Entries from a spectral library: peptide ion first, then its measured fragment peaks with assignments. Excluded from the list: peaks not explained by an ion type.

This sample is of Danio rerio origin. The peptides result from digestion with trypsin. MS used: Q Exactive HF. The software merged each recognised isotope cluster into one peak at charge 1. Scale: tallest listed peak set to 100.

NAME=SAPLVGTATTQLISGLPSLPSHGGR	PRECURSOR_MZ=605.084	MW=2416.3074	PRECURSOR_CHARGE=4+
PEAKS
167.082 | 4 "int PS-H2O"
173.129 | 2 "int IS-CO"
175.120 | 3 "y1"
183.150 | 5 "int PL-CO"
185.093 | 5 "int PS"
199.181 | 4 "int LI-CO"
201.125 | 3 "int IS"
211.145 | 6 "int PL"
212.104 | 2 "int TQ-H2O"
227.176 | 2 "int LI"
230.115 | 2 "int TQ"
240.136 | 3 "int VGT-H2O"
256.129 | 3 "b3"
258.145 | 7 "int VGT"
280.166 | 4 "int LPS-H2O"
298.175 | 3 "int LPS"
310.212 | 3 "int PLV"
341.220 | 2 "a4"
351.203 | 2 "b4-H2O"
369.213 | 3 "b4"
371.230 | 4 "int LVGT"
440.286 | 1 "a5"
445.240 | 1 "y9-H2O²⁺"
450.270 | 3 "b5-H2O"
468.283 | 5 "b5"
513.255 | 1 "y5"
608.347 | 1 "b7-H2O"
610.306 | 43 "y6"
723.387 | 4 "y7"
810.423 | 8 "y8"
907.476 | 100 "y9"
1010.526 | 1 "b11-NH3"
1020.565 | 2 "y10"
1077.581 | 3 "y11"
1140.625 | 1 "b12"
1164.613 | 13 "y12"
1277.699 | 4 "y13"
ID confidence: near certain

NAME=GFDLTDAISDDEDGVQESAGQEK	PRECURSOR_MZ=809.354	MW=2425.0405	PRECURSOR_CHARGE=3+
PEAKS
177.101 | 14 "a2"
205.096 | 12 "b2"
258.144 | 28 "y2-H2O"
276.154 | 13 "y2"
288.117 | 12 "int TDA"
318.091 | 7 "int SDD"
320.125 | 35 "b3"
330.163 | 7 "int DLT"
386.204 | 7 "y3-H2O"
401.201 | 10 "int LTDA"
433.208 | 7 "b4"
461.234 | 38 "y4"
532.272 | 37 "y5"
534.249 | 7 "b5"
619.303 | 77 "y6"
702.300 | 22 "b7-H2O"
748.348 | 66 "y7"
815.391 | 12 "b8-H2O"
858.389 | 23 "y8-H2O"
859.373 | 45 "y8-NH3"
876.404 | 100 "y8"
1032.499 | 22 "y10"
1147.505 | 23 "y11"
1373.591 | 15 "y13-H2O"
1593.625 | 13 "y15"
ID confidence: near certain

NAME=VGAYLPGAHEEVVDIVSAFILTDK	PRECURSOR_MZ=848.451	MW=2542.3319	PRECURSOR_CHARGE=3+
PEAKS
183.150 | 9 "int LP-CO"
199.181 | 9 "int IL-CO"
201.124 | 15 "int EV-CO"
211.144 | 10 "int LP"
226.118 | 5 "int PGA"
227.176 | 10 "int IL"
228.135 | 32 "b3"
229.118 | 9 "int EV"
262.141 | 6 "y2"
292.129 | 25 "int GAY"
391.200 | 13 "b4"
405.214 | 30 "int GAYL"
504.282 | 14 "b5"
589.357 | 16 "y5"
719.357 | 16 "b14²⁺"
736.420 | 17 "y6"
807.460 | 22 "y7"
839.448 | 12 "y15²⁺"
894.491 | 100 "y8"
993.565 | 53 "y9"
1106.643 | 16 "y10"
1124.547 | 11 "b11"
1221.670 | 33 "y11"
1222.658 | 28 "y23²⁺"
1320.736 | 26 "y12"
1437.692 | 31 "b14"
2040.064 | 99 "y19"
ID confidence: near certain